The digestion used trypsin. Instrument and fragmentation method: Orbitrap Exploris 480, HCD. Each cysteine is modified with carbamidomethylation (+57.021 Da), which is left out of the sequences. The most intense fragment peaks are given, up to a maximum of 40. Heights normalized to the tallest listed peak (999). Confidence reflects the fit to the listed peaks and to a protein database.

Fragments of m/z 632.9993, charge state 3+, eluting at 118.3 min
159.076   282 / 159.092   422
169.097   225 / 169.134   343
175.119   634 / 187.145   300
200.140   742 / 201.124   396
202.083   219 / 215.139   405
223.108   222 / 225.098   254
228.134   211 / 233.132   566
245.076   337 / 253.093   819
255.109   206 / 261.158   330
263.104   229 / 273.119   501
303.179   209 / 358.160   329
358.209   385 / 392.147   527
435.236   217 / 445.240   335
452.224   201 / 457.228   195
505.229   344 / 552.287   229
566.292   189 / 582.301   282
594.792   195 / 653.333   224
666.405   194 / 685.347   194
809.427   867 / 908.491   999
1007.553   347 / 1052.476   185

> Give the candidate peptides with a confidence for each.
* ASNIFDELVVGVAHSPNK (99%)

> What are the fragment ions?
b2: 159.076
int(GVA): 228.134
b3-18: 255.109
y2: 261.158
b3: 273.119
int(DEL): 358.160
y3: 358.209
int(FDE): 392.147
y4: 445.240
int(DELV): 457.228
int(IFDE): 505.229
y5: 582.301
y6: 653.333
y8: 809.427
y9: 908.491
y10: 1007.553